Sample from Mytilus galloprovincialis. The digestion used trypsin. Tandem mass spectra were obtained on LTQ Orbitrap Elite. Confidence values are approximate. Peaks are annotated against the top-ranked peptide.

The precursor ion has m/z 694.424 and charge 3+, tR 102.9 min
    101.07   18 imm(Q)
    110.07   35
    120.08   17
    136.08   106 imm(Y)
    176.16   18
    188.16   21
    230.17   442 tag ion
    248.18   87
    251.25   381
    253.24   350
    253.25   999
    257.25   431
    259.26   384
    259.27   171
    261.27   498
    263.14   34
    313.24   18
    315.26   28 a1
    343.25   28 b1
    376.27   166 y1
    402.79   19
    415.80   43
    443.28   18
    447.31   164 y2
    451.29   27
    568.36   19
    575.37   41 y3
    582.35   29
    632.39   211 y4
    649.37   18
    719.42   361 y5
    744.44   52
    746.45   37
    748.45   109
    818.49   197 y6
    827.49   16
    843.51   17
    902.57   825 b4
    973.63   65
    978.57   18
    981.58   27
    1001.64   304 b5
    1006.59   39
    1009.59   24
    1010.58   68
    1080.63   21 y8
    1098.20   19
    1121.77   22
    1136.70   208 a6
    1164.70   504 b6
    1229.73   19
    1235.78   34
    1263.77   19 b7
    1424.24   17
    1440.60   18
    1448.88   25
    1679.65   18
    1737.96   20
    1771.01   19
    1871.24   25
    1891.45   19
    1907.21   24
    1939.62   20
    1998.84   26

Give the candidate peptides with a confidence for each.
[TMT6plex]-LK[TMT6plex]SDVYVVSGQAK[TMT6plex]
Chance of being right: 0.99

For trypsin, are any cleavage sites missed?
1 in total, after K2.